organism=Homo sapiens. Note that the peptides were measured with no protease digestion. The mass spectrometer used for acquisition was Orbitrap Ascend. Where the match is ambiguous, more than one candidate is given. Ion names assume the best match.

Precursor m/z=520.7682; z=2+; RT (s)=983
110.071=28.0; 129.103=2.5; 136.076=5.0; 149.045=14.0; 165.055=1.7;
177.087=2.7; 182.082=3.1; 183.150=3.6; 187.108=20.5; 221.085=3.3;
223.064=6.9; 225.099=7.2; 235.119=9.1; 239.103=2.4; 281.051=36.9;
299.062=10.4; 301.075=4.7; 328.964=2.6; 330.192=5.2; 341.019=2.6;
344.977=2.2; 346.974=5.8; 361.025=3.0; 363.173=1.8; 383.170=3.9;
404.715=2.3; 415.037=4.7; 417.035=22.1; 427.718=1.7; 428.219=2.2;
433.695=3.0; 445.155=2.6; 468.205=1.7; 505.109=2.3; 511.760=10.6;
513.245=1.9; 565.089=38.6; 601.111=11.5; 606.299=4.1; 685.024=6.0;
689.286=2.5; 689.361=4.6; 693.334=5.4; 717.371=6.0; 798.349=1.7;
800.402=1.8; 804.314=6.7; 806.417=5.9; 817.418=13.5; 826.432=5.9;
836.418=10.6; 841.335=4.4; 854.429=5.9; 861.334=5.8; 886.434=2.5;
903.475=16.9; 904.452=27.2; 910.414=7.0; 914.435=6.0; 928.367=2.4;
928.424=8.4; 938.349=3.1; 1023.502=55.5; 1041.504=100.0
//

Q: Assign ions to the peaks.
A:
110.071  H immonium
187.108  y2
903.475  y9
836.418  b8-H2O
511.760  p-H2O++
235.119  b2
717.371  b7
826.432  a8
854.429  b8
806.417  y8
693.334  y7
330.192  b3-H2O
606.299  y6
886.434  y9-NH3
427.718  b8++

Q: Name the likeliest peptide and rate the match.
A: HPLSPQGHPA
Assignment confidence: confident, 99%
Another precursor seems to contribute: NSDRSEDGY (2+, m/z 521.71): y1 182.082, y2 239.103, b6 689.286, b7 804.314, y7 841.335, b8 861.334, y8 928.367